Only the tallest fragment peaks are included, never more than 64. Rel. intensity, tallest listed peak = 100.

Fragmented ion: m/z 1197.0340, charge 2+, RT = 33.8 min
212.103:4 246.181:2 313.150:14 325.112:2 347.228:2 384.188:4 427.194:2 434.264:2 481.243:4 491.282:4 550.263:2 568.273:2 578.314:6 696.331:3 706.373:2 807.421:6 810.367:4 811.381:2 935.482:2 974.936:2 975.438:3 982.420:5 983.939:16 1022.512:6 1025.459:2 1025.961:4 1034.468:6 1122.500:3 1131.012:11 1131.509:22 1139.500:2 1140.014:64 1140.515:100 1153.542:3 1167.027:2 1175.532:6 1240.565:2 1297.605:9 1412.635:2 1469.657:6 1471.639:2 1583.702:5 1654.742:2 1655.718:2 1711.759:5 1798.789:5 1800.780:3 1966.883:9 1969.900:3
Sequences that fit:
#1 [Carbamyl]-APNTPASGANGDGSMSQTQSGSTVK | medium
Annotated peaks: y2 246.181, y3 347.228, y4 434.264, y5 491.282, y6 578.314, y7 706.373, y8 807.421, y9 935.482, y10 1022.512, y11 1153.542, y13 1297.605, y14 1412.635, y15 1469.657, y16 1583.702, y17 1654.742, y18 1711.759, y19 1798.789, y21 1966.883, y21^2+ 983.939, y22^2+ 1034.468, y24^2+ 1140.014, b2 212.103, b4 427.194, b9 810.367, y21-H2O^2+ 974.936, y21-NH3^2+ 975.438, y22-H2O^2+ 1025.459, y22-NH3^2+ 1025.961, y24-H2O^2+ 1131.012, y24-NH3^2+ 1131.509, PNT internal 313.150, NTPA internal 384.188, PNTPA internal 481.243, PNTPAS internal 568.273, y24^2+ isotope 1140.515

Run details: Derived from Synechocystis sp. PCC 6803 substr. GT-S. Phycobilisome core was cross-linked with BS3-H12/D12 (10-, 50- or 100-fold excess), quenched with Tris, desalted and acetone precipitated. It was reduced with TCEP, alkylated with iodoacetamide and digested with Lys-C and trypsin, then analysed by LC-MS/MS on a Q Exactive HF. Conditions of this sample: treatment: BS3 chemical cross-linking. The enzyme used for digestion was trypsin. Mass spectrometer used: Q Exactive HF.